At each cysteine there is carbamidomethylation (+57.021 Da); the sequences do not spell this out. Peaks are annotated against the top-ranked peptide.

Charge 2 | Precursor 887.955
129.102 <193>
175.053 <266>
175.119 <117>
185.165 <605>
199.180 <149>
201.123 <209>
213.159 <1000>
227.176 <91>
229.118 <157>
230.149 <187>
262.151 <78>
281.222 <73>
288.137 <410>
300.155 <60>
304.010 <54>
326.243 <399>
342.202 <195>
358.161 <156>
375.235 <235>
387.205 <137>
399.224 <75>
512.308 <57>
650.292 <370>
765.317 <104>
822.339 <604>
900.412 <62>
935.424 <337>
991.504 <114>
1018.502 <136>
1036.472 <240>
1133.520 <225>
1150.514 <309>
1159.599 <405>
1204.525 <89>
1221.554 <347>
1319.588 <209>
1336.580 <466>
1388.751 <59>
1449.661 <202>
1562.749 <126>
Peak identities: 175.119 = y1, 262.151 = y2, 375.235 = y3, 650.292 = y5, 765.317 = y6, 822.339 = y7, 935.424 = y8, 1036.472 = y9, 1150.514 = y10, 1221.554 = y11, 1336.580 = y12, 1449.661 = y13, 1562.749 = y14, 213.159 = b2, 326.243 = b3, 1204.525 = y11-NH3, 185.165 = a2, 199.180 = int(LL-CO), 201.123 = int(LS), 227.176 = int(LL), 229.118 = int(LD), 300.155 = int(LDA), 342.202 = int(LLD)
Likeliest peptide: IVLLDANTLGDCDLSR
Certainty: 99%
Runners-up: none in contention
PTMs: only the fixed ones; Formula: C74H127N21O27S; Monoisotopic mass: 1773.8931 Da; Cleavages seen: 13 of 15; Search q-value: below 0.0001; Order not shown by the fragments: I1-V2, C12-D13

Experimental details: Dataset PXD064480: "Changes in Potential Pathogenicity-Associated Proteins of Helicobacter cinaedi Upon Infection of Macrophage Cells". Species: Helicobacter cinaedi CCUG 18818 = ATCC BAA-847. Recorded for this sample: strain: ATCC BAA-847. Digestion protease: trypsin. Tandem mass spectra were obtained on Q Exactive HF.